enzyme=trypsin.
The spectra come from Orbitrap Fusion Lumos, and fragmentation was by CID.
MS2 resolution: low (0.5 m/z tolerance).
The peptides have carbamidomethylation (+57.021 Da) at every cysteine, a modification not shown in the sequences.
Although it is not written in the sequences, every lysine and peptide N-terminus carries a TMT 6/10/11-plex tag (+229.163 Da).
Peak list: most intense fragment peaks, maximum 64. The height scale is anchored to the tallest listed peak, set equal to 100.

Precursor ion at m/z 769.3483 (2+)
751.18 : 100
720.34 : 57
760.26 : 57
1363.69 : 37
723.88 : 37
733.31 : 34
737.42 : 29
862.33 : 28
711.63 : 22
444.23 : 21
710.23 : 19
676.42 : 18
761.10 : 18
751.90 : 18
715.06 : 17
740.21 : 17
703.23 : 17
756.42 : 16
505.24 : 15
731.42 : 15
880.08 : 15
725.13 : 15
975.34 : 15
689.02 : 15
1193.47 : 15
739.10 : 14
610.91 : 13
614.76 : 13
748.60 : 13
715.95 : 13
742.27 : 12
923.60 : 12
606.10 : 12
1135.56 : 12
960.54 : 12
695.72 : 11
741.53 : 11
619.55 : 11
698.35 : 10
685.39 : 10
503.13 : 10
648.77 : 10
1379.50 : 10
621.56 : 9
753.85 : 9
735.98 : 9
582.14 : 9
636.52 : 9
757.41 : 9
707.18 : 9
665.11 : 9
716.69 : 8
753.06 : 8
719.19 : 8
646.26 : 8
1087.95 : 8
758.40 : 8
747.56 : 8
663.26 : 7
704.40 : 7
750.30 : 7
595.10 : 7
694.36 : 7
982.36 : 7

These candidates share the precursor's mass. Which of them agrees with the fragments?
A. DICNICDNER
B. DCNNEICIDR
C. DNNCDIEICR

Choose B, DCNNEICIDR.

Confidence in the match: 99%
Assigned peaks:
  676.42 y5
  1193.47 y9
  505.24 b2
  733.31 b4
  862.33 b5
  975.34 b6
  1135.56 b7
  1363.69 b9
  760.26 p-H2O^2+